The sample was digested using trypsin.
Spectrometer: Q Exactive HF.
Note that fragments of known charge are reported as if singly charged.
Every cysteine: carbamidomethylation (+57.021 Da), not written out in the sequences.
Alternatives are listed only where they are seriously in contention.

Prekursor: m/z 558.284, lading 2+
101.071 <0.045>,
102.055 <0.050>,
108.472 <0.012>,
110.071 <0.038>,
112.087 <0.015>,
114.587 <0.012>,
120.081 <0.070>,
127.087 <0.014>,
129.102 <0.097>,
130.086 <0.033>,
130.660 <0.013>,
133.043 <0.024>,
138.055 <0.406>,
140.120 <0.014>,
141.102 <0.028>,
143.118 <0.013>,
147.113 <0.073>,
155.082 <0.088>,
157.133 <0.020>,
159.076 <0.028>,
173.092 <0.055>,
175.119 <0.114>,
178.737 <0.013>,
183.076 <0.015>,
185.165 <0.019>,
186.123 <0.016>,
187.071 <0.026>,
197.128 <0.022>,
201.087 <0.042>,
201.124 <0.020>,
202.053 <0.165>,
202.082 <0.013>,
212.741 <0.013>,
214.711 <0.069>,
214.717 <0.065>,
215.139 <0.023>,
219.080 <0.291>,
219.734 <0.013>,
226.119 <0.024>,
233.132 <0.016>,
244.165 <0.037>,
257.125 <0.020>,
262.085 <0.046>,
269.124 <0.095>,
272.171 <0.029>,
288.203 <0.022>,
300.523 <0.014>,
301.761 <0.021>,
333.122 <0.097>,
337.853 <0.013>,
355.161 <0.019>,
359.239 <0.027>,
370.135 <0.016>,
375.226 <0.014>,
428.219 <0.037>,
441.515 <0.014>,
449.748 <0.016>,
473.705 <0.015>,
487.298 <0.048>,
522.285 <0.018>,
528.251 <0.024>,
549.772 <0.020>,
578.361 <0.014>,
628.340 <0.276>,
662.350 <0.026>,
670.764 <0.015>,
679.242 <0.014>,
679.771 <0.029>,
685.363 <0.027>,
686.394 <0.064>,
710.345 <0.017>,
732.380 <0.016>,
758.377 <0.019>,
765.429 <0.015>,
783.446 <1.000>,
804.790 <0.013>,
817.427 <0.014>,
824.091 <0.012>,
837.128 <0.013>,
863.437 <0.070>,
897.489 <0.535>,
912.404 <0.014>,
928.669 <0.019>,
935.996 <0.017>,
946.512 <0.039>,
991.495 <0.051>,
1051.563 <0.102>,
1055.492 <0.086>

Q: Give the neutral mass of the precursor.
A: Neutral mass: 1114.553 Da; formula: (m/z − 1.00728) × 2.

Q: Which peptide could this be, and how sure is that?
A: AM[Oxidation]NPQAQALR [99%]

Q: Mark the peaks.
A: y_1 = 175.12, y_2 = 288.20, y_3 = 359.24, y_4 = 487.30, y_6 = 686.39, y_7 = 783.45, y_8 = 897.49, b_2 = 219.08, b_3 = 333.12, b_2-CH4SO = 155.08, b_3-CH4SO = 269.12, precursor-NH3²⁺ = 549.77, int. PQ = 226.12, int. M[Oxidation]N = 262.09, immonium Q = 101.07, immonium R-NH3 = 112.09

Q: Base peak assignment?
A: What appears at m/z 783.446 is y_7, namely the last 7 residues (PQAQALR), charge 1+.

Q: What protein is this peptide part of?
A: CCR4-NOT transcription complex subunit 1 (CNOT1, A5YKK6), residues 1631 to 1640.

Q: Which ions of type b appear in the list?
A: b2 and b3.

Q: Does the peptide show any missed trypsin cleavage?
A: None were missed.